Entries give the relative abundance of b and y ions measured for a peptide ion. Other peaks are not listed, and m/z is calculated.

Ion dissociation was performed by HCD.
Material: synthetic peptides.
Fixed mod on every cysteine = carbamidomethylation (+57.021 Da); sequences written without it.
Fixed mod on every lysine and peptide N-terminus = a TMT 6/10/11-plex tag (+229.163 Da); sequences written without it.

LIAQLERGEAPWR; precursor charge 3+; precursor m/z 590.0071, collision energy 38
(175.119, 1.00) "y1"
(343.254, 0.29) "b1"
(436.230, 0.29) "y7²⁺"
(456.338, 0.43) "b2"
(458.251, 0.29) "y3"
(527.375, 0.43) "b3"
(529.288, 0.43) "y4"
(620.367, 0.71) "b9²⁺"
(655.434, 0.43) "b4"
(655.885, 0.71) "b10²⁺"
(713.383, 0.14) "y12²⁺"
(715.352, 0.43) "y6"

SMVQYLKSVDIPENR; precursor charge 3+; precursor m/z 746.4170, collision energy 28
(175.119, 0.05) "y1"
(289.162, 0.26) "y2"
(448.243, 0.03) "b2"
(515.257, 0.08) "y4"
(628.341, 0.46) "y5"
(654.891, 0.08) "b7²⁺"
(698.407, 0.03) "b8²⁺"
(700.409, 0.03) "y10²⁺"
(743.368, 0.03) "y6"
(747.941, 0.08) "b9²⁺"
(781.941, 0.03) "y11²⁺"
(805.455, 1.00) "b10²⁺"
(845.970, 0.03) "y12²⁺"
(861.997, 0.13) "b11²⁺"
(910.523, 0.03) "b12²⁺"
(929.469, 0.03) "y8"
(975.045, 0.15) "b13²⁺"
(1032.066, 0.05) "b14²⁺"

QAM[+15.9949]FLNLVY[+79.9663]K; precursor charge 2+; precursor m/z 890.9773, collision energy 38
(358.229, 0.80) "b1"
(376.276, 1.00) "y1"
(429.266, 0.59) "b2"
(576.301, 0.19) "b3"
(619.305, 0.61) "y2"
(718.374, 0.31) "y3"
(723.370, 0.14) "b4"
(831.458, 0.35) "y4"
(836.454, 0.11) "b5"
(945.501, 0.28) "y5"
(950.497, 0.15) "b6"
(1058.585, 0.17) "y6"
(1063.581, 0.10) "b7"
(1162.649, 0.06) "b8"
(1205.653, 0.13) "y7"

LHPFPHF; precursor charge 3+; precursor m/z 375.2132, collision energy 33
(166.086, 0.19) "y1"
(240.660, 0.10) "b2²⁺"
(289.187, 0.06) "b3²⁺"
(303.145, 0.49) "y2"
(322.663, 0.12) "y5²⁺"
(343.254, 1.00) "b1"
(362.721, 0.11) "b4²⁺"
(400.198, 0.34) "y3"
(480.313, 0.64) "b2"
(547.266, 0.05) "y4"
(577.366, 0.02) "b3"
(644.319, 0.02) "y5"
(724.434, 0.07) "b4"

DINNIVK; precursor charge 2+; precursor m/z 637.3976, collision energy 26
(345.197, 0.59) "b1"
(376.276, 1.00) "y1"
(458.281, 0.50) "b2"
(475.344, 0.77) "y2"
(572.324, 0.28) "b3"
(588.428, 0.24) "y3"
(686.367, 0.30) "b4"
(702.471, 0.24) "y4"
(799.451, 0.59) "b5"
(816.514, 0.50) "y5"
(898.520, 0.61) "b6"
(929.598, 0.36) "y6"

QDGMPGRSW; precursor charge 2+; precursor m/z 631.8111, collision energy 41
(205.097, 0.14) "y1"
(292.129, 0.13) "y2"
(358.229, 0.20) "b1"
(448.230, 0.03) "y3"
(473.256, 0.58) "b2"
(486.250, 0.10) "b7²⁺"
(505.252, 0.02) "y4"
(529.766, 0.04) "b8²⁺"
(530.277, 0.72) "b3"
(602.305, 0.28) "y5"
(661.318, 0.74) "b4"
(733.345, 0.03) "y6"
(758.370, 0.04) "b5"
(790.366, 1.00) "y7"
(815.392, 0.12) "b6"
(905.393, 0.11) "y8"

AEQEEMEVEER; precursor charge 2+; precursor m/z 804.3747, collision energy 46
(175.119, 1.00) "y1"
(301.207, 0.42) "b1"
(304.162, 0.68) "y2"
(430.250, 0.48) "b2"
(433.204, 0.07) "y3"
(532.273, 0.22) "y4"
(558.308, 0.38) "b3"
(661.315, 0.05) "y5"
(687.351, 0.55) "b4"
(792.356, 0.13) "y6"
(816.394, 0.75) "b5"
(921.398, 0.07) "y7"
(947.434, 0.22) "b6"
(1050.441, 0.03) "y8"
(1076.477, 0.15) "b7"
(1175.545, 0.01) "b8"
(1178.499, 0.03) "y9"
(1307.542, 0.01) "y10"

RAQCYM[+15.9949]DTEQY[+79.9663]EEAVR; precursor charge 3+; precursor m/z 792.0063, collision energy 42
(175.119, 1.00) "y1"
(193.639, 0.14) "b1²⁺"
(229.158, 0.07) "b2²⁺"
(274.187, 0.21) "y2"
(293.187, 0.23) "b3²⁺"
(345.224, 0.51) "y3"
(373.202, 0.27) "b4²⁺"
(386.271, 0.14) "b1"
(454.734, 0.22) "b5²⁺"
(457.308, 0.14) "b2"
(474.267, 0.34) "y4"
(585.765, 0.12) "b7²⁺"
(603.310, 0.22) "y5"
(636.289, 0.03) "b8²⁺"
(700.810, 0.04) "b9²⁺"
(745.398, 0.05) "b4"
(764.840, 0.03) "b10²⁺"
(846.339, 0.18) "y6"
(908.461, 0.09) "b5"
(974.398, 0.07) "y7"
(1103.441, 0.03) "y8"
(1204.488, 0.11) "y9"
(1319.515, 0.04) "y10"

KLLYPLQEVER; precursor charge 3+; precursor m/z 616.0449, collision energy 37
(175.119, 0.35) "y1"
(294.218, 0.22) "b1²⁺"
(304.162, 0.03) "y2"
(350.760, 0.46) "b2²⁺"
(403.230, 0.14) "y3"
(407.302, 1.00) "b3²⁺"
(435.738, 0.10) "y7²⁺"
(488.833, 0.83) "b4²⁺"
(517.269, 0.03) "y8²⁺"
(532.273, 0.07) "y4"
(537.360, 0.06) "b5²⁺"
(587.428, 0.07) "b1"
(593.902, 0.23) "b6²⁺"
(657.931, 0.21) "b7²⁺"
(660.331, 0.15) "y5"
(700.512, 0.07) "b2"
(722.452, 0.26) "b8²⁺"
(771.987, 0.04) "b9²⁺"
(773.415, 0.15) "y6"
(813.596, 0.14) "b3"
(836.508, 0.07) "b10²⁺"
(870.468, 0.82) "y7"
(976.660, 0.14) "b4"
(1033.531, 0.29) "y8"
(1146.615, 0.12) "y9"
(1186.796, 0.02) "b6"
(1259.699, 0.11) "y10"

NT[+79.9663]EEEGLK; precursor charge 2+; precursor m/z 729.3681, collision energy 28
(344.213, 0.19) "b1"
(376.276, 0.40) "y1"
(489.360, 0.05) "y2"
(525.227, 0.52) "b2"
(546.381, 0.39) "y3"
(654.270, 0.12) "b3"
(675.424, 0.25) "y4"
(783.312, 0.22) "b4"
(804.466, 0.27) "y5"
(912.355, 0.19) "b5"
(933.509, 1.00) "y6"
(1082.460, 0.12) "b7"

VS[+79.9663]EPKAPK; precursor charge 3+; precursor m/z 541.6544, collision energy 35
(329.239, 0.18) "b1"
(376.276, 0.08) "y1"
(451.315, 0.02) "y4²⁺"
(473.328, 0.25) "y2"
(496.237, 0.05) "b2"
(499.842, 1.00) "y5²⁺"
(540.299, 0.06) "b5²⁺"
(544.366, 0.09) "y3"
(564.363, 0.30) "y6²⁺"
(575.817, 0.08) "b6²⁺"
(625.280, 0.06) "b3"
(647.862, 0.02) "y7²⁺"

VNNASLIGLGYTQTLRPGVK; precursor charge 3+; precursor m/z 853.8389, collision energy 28
(629.418, 1.00) "y4"
(809.978, 1.00) "y13²⁺"
(866.520, 1.00) "y14²⁺"
(966.049, 1.00) "b16²⁺"
(966.578, 1.00) "y16²⁺"

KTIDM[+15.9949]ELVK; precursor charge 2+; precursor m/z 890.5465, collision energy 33
(376.276, 1.00) "y1"
(458.797, 0.08) "b4²⁺"
(475.344, 0.28) "y2"
(587.428, 0.43) "b1"
(588.428, 0.30) "y3"
(596.836, 0.05) "b6²⁺"
(653.378, 0.11) "b7²⁺"
(688.476, 0.11) "b2"
(702.912, 0.12) "b8²⁺"
(717.471, 0.10) "y4"
(864.506, 0.29) "y5"
(916.587, 0.84) "b4"
(1192.665, 0.05) "b6"
(1305.749, 0.09) "b7"
(1404.817, 0.11) "b8"

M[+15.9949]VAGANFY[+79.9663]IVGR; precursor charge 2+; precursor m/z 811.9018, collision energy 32
(175.119, 0.73) "y1"
(232.140, 1.00) "y2"
(331.209, 0.32) "y3"
(377.206, 0.83) "b1"
(444.293, 0.14) "y4"
(476.274, 0.40) "b2"
(547.311, 0.30) "b3"
(604.333, 0.12) "b4"
(675.370, 0.16) "b5"
(687.323, 0.09) "y5"
(789.413, 0.27) "b6"
(834.391, 0.16) "y6"
(936.481, 0.13) "b7"
(948.434, 0.19) "y7"
(1019.471, 0.17) "y8"
(1076.492, 0.47) "y9"
(1147.530, 0.54) "y10"
(1179.511, 0.11) "b8"
(1246.598, 0.41) "y11"
(1292.595, 0.09) "b9"
(1391.663, 0.09) "b10"
(1448.685, 0.07) "b11"